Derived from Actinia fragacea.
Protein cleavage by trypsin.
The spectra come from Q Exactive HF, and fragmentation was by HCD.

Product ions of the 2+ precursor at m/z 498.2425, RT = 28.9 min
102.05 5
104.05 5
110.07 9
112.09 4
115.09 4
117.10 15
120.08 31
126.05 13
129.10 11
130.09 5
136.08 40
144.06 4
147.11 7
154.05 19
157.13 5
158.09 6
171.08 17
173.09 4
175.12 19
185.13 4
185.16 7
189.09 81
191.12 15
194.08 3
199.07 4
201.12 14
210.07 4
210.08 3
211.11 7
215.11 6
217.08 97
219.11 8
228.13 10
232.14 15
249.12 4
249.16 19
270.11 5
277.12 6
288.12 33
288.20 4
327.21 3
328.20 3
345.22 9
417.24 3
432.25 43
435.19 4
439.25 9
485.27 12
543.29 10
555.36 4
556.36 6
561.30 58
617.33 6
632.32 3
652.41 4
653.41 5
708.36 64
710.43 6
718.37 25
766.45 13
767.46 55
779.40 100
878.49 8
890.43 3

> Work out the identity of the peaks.
102.05 (E immonium); 112.09 (R-NH3 immonium); 120.08 (F immonium); 158.09 (y1-NH3); 175.12 (y1); 189.09 (a2); 191.12 (int(AF-CO)); 199.07 (b2-H2O); 201.12 (int(SL)); 215.11 (y2-NH3); 217.08 (b2); 219.11 (int(AF)); 232.14 (y2); 249.12 (int(FE-CO)); 270.11 (b3-H2O); 277.12 (int(FE)); 288.12 (b3); 327.21 (y3-H2O); 328.20 (y3-NH3); 345.22 (y3); 432.25 (y4); 435.19 (b4); 543.29 (y5-H2O); 561.30 (y5); 708.36 (y6); 779.40 (y7); 890.43 (y8-H2O)

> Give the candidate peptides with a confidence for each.
SEAFESLGR
Estimated confidence: confident, 99%

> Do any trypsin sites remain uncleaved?
The peptide contains none.

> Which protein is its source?
Heat shock 70 kDa protein 4-like isoform X1 (LOC116299018, A0A6P8I4K5, Actinia tenebrosa), residues 698 to 706.

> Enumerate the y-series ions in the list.
y1, y2, y3, y4, y5, y6 and y7.

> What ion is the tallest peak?
m/z 779.40: y7, the last 7 residues (AFESLGR), charge 1+.